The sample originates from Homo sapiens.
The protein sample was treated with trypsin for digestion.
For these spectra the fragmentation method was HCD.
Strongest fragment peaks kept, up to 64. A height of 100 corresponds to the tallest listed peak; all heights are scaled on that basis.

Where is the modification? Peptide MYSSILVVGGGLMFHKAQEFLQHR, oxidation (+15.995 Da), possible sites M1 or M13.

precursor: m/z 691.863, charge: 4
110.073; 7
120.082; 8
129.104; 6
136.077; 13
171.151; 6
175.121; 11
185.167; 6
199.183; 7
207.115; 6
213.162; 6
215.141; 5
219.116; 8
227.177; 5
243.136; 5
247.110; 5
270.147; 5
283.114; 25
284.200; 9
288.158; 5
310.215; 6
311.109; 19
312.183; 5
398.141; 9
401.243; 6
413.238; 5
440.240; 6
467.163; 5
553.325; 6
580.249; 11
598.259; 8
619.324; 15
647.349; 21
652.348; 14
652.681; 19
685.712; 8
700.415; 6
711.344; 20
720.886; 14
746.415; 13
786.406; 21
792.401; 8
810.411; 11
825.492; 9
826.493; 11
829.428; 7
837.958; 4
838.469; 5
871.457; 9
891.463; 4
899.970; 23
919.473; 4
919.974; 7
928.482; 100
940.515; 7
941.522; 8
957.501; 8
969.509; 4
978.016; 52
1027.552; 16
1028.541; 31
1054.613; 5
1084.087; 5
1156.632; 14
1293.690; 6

The peptide is M(+15.99)YSSILVVGGGLMFHKAQEFLQHR, with the modification on M1. The fragment evidence, y15^2+ at 899.970, y16^2+ at 928.482 and y17^2+ at 978.016, agrees with M1 but not with M13.

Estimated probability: 99%
Interpreted peaks: imm H 110.073; imm F 120.082; imm Y 136.077; y1 175.121; internal LV-CO 185.167; internal IL-CO 199.183; internal LV 213.162; internal IL 227.177; b2-CH4SO 247.110; internal SSI-H2O 270.147; a2 283.114; internal SSI 288.158; b2 311.109; y2 312.183; b3 398.141; internal SSIL 401.243; y3 440.240; b4-H2O 467.163; y4 553.325; b5-H2O 580.249; b5 598.259; y16^3+ 619.324; y10^2+ 647.349; y17^3+ 652.348; y17^3+ isotope 652.681; b6 711.344; y11^2+ 720.886; b7-CH4SO 746.415; y12^2+ 786.406; b7-H2O 792.401; b7 810.411; y14^2+ 871.457; y15^2+ 899.970; y16-H2O^2+ 919.473; y16-NH3^2+ 919.974; y16^2+ 928.482; y7 957.501; y17-NH3^2+ 969.509; y17^2+ 978.016; y18^2+ 1027.552; y8 1028.541; y19^2+ 1084.087; y9 1156.632; y10 1293.690